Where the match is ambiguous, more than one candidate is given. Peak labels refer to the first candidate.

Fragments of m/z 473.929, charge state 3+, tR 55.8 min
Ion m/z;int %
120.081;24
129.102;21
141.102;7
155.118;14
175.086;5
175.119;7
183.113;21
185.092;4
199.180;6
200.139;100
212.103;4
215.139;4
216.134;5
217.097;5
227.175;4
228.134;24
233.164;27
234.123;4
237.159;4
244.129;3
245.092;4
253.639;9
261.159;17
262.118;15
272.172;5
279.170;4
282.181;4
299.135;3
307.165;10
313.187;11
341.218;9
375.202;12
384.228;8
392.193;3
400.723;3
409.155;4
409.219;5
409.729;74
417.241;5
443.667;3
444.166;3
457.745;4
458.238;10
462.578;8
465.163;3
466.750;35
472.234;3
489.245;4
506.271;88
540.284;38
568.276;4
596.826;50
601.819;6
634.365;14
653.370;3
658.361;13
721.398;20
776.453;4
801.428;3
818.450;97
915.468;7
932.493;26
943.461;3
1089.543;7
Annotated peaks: y1 175.12, y3 409.22, y4 506.27, y4²⁺ 253.64, y5 634.37, y6 721.40, y7 818.45, y7²⁺ 409.73, y8 932.49, y8²⁺ 466.75, y9²⁺ 540.28, y10²⁺ 596.83, y11²⁺ 653.37, b2 228.13, b3 341.22, y3-NH3 392.19, y4-NH3 489.25, y7-NH3 801.43, y7-H2O²⁺ 400.72, y8-NH3 915.47, y8-H2O²⁺ 457.75, y8-NH3²⁺ 458.24, a2 200.14, int PS 185.09, int LL-CO 199.18, int NP 212.10, int SK 216.13, int LL 227.18, int LF-CO 233.16, int FN-CO 234.12, int LF 261.16, int FN 262.12, int NPS 299.14, int PSK 313.19, int LFN 375.20, Imm-F 120.08
What it could be:
1. NLLFNPSKPFSR, near certain
Mods: none
Theoretical neutral mass: 1418.7670 Da
Matched intensity: 81%
Backbone bonds with an ion: 10 of 11
Protein: Neurofibromin (NF1, P21359)
Measured neutral mass: 1418.765 Da
Residues the ladder does not order: F10-S11

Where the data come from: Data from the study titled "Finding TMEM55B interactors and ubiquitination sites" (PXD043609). Species of origin: Homo sapiens. Recorded for this sample: strain: U2OS; material: cells; genotype: overexpression of TMEM55B-GFP; extract: GFP immunoprecipitation, gel bands. Digestion protease: trypsin. MS/MS on Orbitrap Fusion Lumos, fragmentation by HCD.